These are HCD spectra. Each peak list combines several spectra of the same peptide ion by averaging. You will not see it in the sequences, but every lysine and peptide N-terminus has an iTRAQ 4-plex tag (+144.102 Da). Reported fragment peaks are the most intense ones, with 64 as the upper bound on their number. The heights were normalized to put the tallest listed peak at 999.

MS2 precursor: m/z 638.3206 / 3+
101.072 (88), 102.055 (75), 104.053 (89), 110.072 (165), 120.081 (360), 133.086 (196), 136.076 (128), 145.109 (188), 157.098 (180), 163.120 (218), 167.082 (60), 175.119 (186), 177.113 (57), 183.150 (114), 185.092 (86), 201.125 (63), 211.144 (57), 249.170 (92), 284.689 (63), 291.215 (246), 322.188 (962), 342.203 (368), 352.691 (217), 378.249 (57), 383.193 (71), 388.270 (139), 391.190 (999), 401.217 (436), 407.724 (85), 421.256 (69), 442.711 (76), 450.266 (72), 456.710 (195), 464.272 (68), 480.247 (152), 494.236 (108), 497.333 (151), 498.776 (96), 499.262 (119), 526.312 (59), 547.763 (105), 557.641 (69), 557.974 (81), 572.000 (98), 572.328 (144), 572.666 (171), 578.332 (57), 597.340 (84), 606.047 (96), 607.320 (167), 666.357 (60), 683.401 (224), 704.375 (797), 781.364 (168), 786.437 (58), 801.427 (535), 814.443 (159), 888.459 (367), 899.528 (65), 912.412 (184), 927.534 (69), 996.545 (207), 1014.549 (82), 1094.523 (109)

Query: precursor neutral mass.
The expression (m/z − 1.00728) × 3 evaluates to 1911.940 Da.

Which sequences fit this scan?
- RLT(ph)ADMISPPLGDFR (99%)

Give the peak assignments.
391.190,b5^2
322.188,y2
704.375,y6
801.427,y7
401.217,y7^2
342.203,b5-98^2
888.459,y8
120.081,immonium F
683.401,b5-98
352.691,y6^2
456.710,b6^2
145.109,cleaved tag
175.119,y1
912.412,b6
157.098,int. SP-28
607.320,y5
814.443,b6-98
480.247,int. PPLGD
497.333,b3-98
183.150,int. PL-28
1094.523,b8-18
494.236,y4
547.763,b8-18^2
249.170,b3-98^2
104.053,immonium M
185.092,int. SP
407.724,b6-98^2
1014.549,b8-98
383.193,int. PLGD
201.125,int. IS
284.689,b4-98^2
167.082,int. SP-18
211.144,int. PL

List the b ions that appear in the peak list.
b5 and b6.

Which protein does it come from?
Cdc42 effector protein 1 (Cdc42ep1, Q91W92), residues 32 to 46.

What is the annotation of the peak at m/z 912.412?
The signal at m/z 912.412 corresponds to b6, namely the first 6 residues (RLTADM), charge 1+.

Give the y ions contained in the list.
y1, y2, y4, y5, y6, y7 and y8.